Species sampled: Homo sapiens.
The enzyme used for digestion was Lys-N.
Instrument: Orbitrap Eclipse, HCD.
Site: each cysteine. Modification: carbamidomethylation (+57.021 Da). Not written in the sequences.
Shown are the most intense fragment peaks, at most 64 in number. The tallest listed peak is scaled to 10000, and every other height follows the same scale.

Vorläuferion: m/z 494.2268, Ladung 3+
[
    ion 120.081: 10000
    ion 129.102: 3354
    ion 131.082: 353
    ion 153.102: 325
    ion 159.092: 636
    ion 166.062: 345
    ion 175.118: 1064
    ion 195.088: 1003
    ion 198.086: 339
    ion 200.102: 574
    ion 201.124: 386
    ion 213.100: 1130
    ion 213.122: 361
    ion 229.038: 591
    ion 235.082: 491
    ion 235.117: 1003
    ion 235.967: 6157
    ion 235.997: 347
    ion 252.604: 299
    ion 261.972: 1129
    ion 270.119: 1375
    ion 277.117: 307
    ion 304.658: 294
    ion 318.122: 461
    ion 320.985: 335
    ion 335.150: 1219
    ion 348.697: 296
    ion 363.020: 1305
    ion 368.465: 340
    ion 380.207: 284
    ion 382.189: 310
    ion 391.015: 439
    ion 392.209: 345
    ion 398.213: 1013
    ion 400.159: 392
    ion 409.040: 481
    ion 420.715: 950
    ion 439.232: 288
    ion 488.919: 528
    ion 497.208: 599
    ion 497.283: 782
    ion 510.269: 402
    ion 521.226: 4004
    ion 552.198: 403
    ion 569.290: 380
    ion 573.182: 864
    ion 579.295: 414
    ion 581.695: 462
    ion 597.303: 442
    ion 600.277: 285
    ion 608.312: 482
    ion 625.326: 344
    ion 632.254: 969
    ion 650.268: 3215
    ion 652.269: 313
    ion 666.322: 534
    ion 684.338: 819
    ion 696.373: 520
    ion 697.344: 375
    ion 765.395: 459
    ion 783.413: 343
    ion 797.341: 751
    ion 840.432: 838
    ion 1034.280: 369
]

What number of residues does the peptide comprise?
A total of 11 residues.

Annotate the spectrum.
175.12: y1
335.15: y2
521.23: y3
650.27: y4
797.34: y5
439.23: b3
510.27: b4
597.30: b5
684.34: b6
318.12: y2-NH3
252.60: y3-NH3(2+)
632.25: y4-H2O
579.30: b5-H2O
666.32: b6-H2O
277.12: internal FE
120.08: imm F
159.09: imm W

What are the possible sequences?
KYFASSFEWCR (confidence 0.99)

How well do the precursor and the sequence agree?
The m/z calculates to 494.2274, so the error is -1.3 ppm.

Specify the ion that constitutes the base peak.
Ion imm F is the peak at m/z 120.081: the immonium ion of phenylalanine.